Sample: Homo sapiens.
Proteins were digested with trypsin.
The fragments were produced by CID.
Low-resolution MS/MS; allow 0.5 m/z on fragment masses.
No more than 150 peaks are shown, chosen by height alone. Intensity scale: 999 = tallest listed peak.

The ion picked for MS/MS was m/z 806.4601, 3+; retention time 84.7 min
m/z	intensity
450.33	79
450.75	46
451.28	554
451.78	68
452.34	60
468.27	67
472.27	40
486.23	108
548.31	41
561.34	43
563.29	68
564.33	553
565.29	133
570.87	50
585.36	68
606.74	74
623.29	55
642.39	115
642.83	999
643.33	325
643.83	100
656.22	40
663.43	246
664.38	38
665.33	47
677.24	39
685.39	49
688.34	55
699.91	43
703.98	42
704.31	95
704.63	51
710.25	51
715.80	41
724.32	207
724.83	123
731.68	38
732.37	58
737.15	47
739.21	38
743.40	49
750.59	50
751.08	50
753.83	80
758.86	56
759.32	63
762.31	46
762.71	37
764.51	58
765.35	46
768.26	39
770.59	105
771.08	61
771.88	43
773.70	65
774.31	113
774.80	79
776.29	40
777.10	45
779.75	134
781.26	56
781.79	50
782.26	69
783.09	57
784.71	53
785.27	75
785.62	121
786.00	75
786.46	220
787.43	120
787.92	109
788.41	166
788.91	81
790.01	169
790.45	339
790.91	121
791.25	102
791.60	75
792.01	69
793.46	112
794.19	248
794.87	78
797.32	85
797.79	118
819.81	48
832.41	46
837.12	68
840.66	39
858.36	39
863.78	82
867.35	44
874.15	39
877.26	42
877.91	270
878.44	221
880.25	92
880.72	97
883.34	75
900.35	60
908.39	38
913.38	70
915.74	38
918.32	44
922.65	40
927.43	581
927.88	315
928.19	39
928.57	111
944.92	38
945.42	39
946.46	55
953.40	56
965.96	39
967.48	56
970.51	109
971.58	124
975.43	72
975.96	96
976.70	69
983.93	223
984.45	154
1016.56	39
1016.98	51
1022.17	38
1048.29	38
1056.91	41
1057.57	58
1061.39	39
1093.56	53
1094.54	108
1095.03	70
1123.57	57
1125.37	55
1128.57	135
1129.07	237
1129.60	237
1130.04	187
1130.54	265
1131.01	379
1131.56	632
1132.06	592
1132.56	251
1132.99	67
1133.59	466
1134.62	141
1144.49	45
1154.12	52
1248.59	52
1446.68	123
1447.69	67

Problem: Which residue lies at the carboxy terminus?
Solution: K = lysine.

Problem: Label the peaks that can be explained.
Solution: 451.28 [y1 +K[TMTpro]] | 564.33 [y2 +L] | 663.43 [y3 +V] | 970.51 [y5 +C[Carbamidomethyl]F] | 1133.59 [y6 +Y] | 1248.59 [y7 +D] | 1446.68 [y9 +PT] | 468.27 [b1 +[TMTpro]-Y] | 971.58 [b3 +K[TMTpro]A] | 642.83 [b6^2+ +PTD] | 724.83 [b7^2+ +Y] | 877.91 [b9^2+ +C[Carbamidomethyl]F] | 927.43 [b10^2+ +V] | 983.93 [b11^2+ +L] | 793.46 [y4-17] | 486.23 [b3^2+ or y5^2+] | 565.29 [y2 iso1] | 664.38 [y3 iso1] | 1134.62 [y6 iso1]

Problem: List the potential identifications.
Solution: [TMTpro]-YK[TMTpro]APTDYC[Carbamidomethyl]FVLK[TMTpro] - almost certain, 99%

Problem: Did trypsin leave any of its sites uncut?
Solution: Yes, 1; the enzyme did not cut after K2.